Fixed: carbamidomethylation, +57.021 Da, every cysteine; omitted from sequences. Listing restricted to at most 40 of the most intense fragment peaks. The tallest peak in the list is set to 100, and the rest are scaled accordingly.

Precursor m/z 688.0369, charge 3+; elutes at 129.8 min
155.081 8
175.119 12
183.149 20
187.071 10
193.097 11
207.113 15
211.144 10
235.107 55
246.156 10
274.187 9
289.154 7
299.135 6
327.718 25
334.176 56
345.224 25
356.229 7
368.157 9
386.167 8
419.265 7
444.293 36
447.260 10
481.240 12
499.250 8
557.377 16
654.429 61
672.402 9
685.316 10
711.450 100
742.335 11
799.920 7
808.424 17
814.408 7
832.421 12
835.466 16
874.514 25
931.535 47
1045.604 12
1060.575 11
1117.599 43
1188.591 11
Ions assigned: 175.119 -> y1 | 246.156 -> y2 | 345.224 -> y3 | 444.293 -> y4 | 557.377 -> y5 | 654.429 -> y6 | 327.718 -> y6^2+ | 711.450 -> y7 | 356.229 -> y7^2+ | 874.514 -> y8 | 931.535 -> y9 | 1060.575 -> y10 | 1117.599 -> y11 | 808.424 -> y17^2+ | 235.107 -> b2 | 334.176 -> b3 | 447.260 -> b4 | 832.421 -> b9 | 1188.591 -> b13 | 814.408 -> b9-H2O | 207.113 -> a2 | 419.265 -> a4 | 155.081 -> internal GP | 183.149 -> internal LP-CO | 187.071 -> internal GE | 211.144 -> internal LP | 299.135 -> internal PSGG | 386.167 -> internal PSGGS | 499.250 -> internal PSGGSI
Proposed peptides:
- YAVLPSGGSIGEGYGPIVVAR (99%)
Modified residues: none | Monoisotopic mass: 2061.0895 Da | Precursor mass error: -0.3 ppm | Explained intensity: 86% | Bonds covered: 15 of 20 | Species: Aquifex aeolicus

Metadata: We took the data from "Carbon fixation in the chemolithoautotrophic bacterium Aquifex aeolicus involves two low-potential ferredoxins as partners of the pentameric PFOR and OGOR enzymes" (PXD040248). Organism of origin: Aquifex aeolicus. Conditions of this sample: strain: VF5; material: cells; medium: SME mineral medium with thiosulfate under H2/CO2; time: late exponential phase; extract: total protein extract (5% SDS), S-Trap digestion. Digest: trypsin. The spectra come from Q Exactive, and fragmentation was by HCD.